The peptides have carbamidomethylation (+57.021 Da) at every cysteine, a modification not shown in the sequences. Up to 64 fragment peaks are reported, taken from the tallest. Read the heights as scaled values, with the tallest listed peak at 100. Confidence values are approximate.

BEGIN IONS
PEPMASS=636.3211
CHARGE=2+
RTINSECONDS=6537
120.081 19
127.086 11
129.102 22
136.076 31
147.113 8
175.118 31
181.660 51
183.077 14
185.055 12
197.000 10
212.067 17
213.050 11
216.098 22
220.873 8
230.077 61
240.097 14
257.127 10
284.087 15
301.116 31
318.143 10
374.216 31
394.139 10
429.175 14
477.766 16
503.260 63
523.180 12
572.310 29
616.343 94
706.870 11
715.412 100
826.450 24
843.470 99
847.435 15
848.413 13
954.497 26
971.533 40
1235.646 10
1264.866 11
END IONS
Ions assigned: 175.118 y1, 374.216 y3, 503.260 y4, 616.343 y5, 715.412 y6, 843.470 y7, 971.533 y8, 230.077 b2, 301.116 b3, 429.175 b4, 826.450 y7-NH3, 954.497 y8-NH3, 212.067 b2-H2O, 213.050 b2-NH3, 284.087 b3-NH3, 257.127 internal-QQ
Leading candidate: DNAQQVIEQAR
Confidence in the match: 99%
Modifications: none; Formula: C51H86N18O20; Calculated mass: 1270.6266 Da; Precursor mass error: +0.8 ppm; Matched intensity: 65%; Backbone bonds with an ion: 8 of 10; Organism: Mycobacterium tuberculosis; Observed mass: 1270.628 Da

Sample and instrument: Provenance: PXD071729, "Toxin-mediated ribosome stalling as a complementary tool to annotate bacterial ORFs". This one is from Mycobacterium tuberculosis H37Rv. The study uses induction of the ribosome-stalling toxin VapC4 in Mycobacterium tuberculosis to find newly synthesized proteins and help annotate open reading frames. A vapC4 expression plasmid was induced (or not) with anhydrotetracycline in a parental strain and a vapBC4 deletion strain, and nascent proteins were labelled and enriched. Digestion: trypsin. The data come from Orbitrap Eclipse.